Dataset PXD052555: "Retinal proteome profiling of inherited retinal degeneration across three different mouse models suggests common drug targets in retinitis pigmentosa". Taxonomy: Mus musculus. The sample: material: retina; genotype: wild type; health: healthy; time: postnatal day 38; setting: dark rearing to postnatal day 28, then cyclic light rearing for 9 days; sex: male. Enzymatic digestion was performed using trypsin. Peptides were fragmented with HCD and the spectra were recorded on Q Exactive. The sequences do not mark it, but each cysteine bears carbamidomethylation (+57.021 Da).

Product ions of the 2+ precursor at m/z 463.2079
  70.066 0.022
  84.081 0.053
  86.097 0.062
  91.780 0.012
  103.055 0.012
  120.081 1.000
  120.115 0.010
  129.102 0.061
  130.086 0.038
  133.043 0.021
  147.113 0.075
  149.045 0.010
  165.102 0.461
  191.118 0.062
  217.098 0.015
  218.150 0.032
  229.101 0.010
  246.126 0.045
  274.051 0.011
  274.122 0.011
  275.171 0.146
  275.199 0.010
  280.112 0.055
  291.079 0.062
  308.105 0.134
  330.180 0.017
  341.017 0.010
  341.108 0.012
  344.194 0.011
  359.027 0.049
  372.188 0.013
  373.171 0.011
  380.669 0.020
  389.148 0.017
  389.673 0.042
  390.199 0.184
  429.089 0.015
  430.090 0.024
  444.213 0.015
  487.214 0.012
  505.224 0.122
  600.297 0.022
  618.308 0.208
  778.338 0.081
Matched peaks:
147.113 y1 +K
218.150 y2 +A
275.171 y3 +G
390.199 y4 +N[+0.9840]
505.224 y5 +D
618.308 y6 +L
778.338 y7 +C
389.673 y7^2
308.105 b2 +FC
129.102 y1-18
130.086 y1-17
372.188 y4-18
373.171 y4-17
487.214 y5-18
600.297 y6-18
380.669 y7-18^2
280.112 a2
246.126 internal CL-28
274.122 internal CL
389.148 internal CLD
84.081 K-17 immonium
86.097 L/I immonium
120.081 F immonium
133.043 C(cam) immonium
Proposed peptide: FCLDN[+0.9840]GAK
Match confidence: confident
Modified residues: deamidation on N5; Formula: C39H60N10O14S; Theoretical neutral mass: 924.4011 Da; Mass error: +0.1 ppm; Share of listed intensity explained: 74%; Bond coverage: 7 of 7; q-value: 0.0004; Protein match: Phosphoglycerate kinase 1 (Pgk1, P09411); Order not shown by the fragments: none